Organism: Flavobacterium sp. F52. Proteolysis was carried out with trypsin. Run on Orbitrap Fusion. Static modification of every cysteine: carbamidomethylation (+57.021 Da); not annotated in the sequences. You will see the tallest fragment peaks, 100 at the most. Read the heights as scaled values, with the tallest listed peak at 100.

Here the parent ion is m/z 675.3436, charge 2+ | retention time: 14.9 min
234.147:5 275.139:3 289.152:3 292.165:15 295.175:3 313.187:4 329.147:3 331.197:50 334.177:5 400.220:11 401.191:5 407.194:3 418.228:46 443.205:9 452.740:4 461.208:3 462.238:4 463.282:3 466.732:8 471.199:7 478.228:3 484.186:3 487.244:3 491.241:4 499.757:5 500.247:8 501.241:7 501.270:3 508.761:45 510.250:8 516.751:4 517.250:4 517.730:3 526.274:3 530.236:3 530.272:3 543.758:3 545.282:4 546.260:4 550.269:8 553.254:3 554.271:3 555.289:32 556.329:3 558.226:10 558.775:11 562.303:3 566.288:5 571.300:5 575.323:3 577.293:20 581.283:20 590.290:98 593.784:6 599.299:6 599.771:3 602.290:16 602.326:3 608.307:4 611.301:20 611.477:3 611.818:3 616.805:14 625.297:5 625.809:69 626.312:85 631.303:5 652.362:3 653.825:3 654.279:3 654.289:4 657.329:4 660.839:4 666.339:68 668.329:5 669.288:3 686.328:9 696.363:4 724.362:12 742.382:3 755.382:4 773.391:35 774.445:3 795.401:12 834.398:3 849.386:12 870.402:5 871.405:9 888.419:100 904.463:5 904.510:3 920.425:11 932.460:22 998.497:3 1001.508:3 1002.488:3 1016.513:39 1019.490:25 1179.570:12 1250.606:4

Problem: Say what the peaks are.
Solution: 234.147 is y2, 331.197 is y3, 418.228 is y4, 555.289 is y5, 773.391 is y7, 888.419 is y8, 1016.513 is y9, 508.761 is y9²⁺, 1179.570 is y10, 590.290 is y10²⁺, 1250.606 is y11, 625.809 is y11²⁺, 334.177 is b3, 577.293 is b5, 724.362 is b6, 795.401 is b7, 932.460 is b8, 466.732 is b8²⁺, 1019.490 is b9, 510.250 is b9²⁺, 558.775 is b10²⁺, 602.290 is b11²⁺, 313.187 is y3-H2O, 400.220 is y4-H2O, 608.307 is y6-H2O, 755.382 is y7-H2O, 870.402 is y8-H2O, 998.497 is y9-H2O, 499.757 is y9-H2O²⁺, 500.247 is y9-NH3²⁺, 581.283 is y10-H2O²⁺, 616.805 is y11-H2O²⁺, 501.241 is b9-H2O²⁺, 593.784 is b11-NH3²⁺, 904.463 is a8, 666.339 is parent-H2O²⁺, 292.165 is internal YK, 407.194 is internal YKD, 443.205 is internal FAHS, 471.199 is internal DFAH, 478.228 is internal AYKD, 626.312 is y11²⁺ isotope

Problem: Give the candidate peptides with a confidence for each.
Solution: VAYKDFAHSPSK
Estimated probability: 0.99